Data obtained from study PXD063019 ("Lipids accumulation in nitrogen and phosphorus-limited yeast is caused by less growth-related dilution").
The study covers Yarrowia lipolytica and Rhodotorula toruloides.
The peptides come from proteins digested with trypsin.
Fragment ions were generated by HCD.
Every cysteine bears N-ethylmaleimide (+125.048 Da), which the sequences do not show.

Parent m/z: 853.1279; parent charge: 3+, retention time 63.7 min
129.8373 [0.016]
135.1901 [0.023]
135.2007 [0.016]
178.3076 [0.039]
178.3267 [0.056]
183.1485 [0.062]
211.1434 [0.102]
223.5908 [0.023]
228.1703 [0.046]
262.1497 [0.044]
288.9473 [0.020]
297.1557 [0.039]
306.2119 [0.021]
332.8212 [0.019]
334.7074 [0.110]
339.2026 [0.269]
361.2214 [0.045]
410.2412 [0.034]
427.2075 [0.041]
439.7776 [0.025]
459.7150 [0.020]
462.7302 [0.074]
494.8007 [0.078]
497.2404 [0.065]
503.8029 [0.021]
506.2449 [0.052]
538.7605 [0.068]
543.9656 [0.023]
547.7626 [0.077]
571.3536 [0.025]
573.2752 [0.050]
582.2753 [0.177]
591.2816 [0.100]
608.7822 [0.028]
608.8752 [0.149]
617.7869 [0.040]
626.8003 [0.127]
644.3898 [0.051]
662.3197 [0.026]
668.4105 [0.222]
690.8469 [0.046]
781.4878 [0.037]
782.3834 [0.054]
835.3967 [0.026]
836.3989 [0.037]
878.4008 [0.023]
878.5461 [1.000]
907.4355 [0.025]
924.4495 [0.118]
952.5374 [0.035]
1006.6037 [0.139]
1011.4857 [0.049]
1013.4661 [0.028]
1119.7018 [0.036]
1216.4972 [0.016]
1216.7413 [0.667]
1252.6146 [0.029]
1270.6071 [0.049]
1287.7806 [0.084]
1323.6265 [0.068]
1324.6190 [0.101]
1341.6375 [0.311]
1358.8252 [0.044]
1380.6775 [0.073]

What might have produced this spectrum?
QSLHSASAAASTSAAPLQPLPPIVSR [near certain]

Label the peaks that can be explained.
183.1485 = internal PL-CO, 211.1434 = internal PL, 262.1497 = y2+, 334.7074 = y6++, 339.2026 = internal PLQ, 361.2214 = y3+, 410.2412 = internal APLQ, 427.2075 = b9++, 439.7776 = y8++, 462.7302 = b10++, 494.8007 = y9-H2O++, 497.2404 = b11-H2O++, 503.8029 = y9++, 506.2449 = b11++, 547.7626 = b12-H2O++, 571.3536 = y5+, 591.2816 = b13-H2O++, 608.8752 = y11++, 626.8003 = b14-H2O++, 644.3898 = y12++, 662.3197 = b15-H2O++, 668.4105 = y6+, 781.4878 = y7+, 782.3834 = b8+, 835.3967 = b9-H2O+, 836.3989 = b9-NH3+, 878.5461 = y8+, 907.4355 = b10-NH3+, 924.4495 = b10+, 1006.6037 = y9+, 1011.4857 = b11+, 1119.7018 = y10+, 1216.7413 = y11+, 1252.6146 = b14-H2O+, 1270.6071 = b14+, 1287.7806 = y12+, 1323.6265 = b15-H2O+, 1324.6190 = b15-NH3+, 1341.6375 = b15+, 1358.8252 = y13+